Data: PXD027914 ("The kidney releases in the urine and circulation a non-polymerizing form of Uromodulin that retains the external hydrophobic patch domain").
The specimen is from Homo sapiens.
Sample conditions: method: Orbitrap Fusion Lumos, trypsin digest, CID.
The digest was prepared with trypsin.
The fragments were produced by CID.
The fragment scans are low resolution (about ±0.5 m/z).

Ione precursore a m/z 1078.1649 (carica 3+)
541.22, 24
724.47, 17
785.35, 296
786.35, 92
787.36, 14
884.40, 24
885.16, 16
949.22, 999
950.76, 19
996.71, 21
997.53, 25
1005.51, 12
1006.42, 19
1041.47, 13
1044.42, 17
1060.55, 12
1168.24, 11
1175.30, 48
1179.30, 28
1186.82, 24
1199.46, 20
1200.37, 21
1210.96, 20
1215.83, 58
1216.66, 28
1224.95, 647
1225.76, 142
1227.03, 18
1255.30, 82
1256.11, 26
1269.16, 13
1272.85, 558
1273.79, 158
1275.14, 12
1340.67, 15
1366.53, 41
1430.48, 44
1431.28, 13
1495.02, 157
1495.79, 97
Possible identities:
* VVAQGVGIPEDSIFTM(+15.99)ADRGEC(+57.02)VPGEQEPE [85%]
PTMs: oxidation on M16 and carbamidomethylation on C22 | Molecular formula: C136H214N36O51S2 | Error: +0.9 ppm | Explained intensity: 51% | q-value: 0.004 | Precursor neutral mass: 3231.473 Da | Peptide ends: one end was not made by the enzyme | Residues the ladder does not order: V1-I8, P9-C22, G25-E26, P29-E30
Explained peaks:
541.22, 24 "none"
724.47, 17 "none"
785.35, 296 "y7+"
786.35, 92 "y7+ M+1"
787.36, 14 "none"
884.40, 24 "y8+"
885.16, 16 "none"
949.22, 999 "none"
950.76, 19 "none"
996.71, 21 "none"
997.53, 25 "none"
1005.51, 12 "none"
1006.42, 19 "none"
1041.47, 13 "none"
1044.42, 17 "none"
1060.55, 12 "none"
1168.24, 11 "none"
1175.30, 48 "b22++"
1179.30, 28 "none"
1186.82, 24 "none"
1199.46, 20 "none"
1200.37, 21 "none"
1210.96, 20 "none"
1215.83, 58 "none"
1216.66, 28 "none"
1224.95, 647 "b23++"
1225.76, 142 "none"
1227.03, 18 "none"
1255.30, 82 "y22++"
1256.11, 26 "none"
1269.16, 13 "none"
1272.85, 558 "b24++"
1273.79, 158 "none"
1275.14, 12 "none"
1340.67, 15 "none"
1366.53, 41 "b26++"
1430.48, 44 "b27++"
1431.28, 13 "none"
1495.02, 157 "b28++"
1495.79, 97 "none"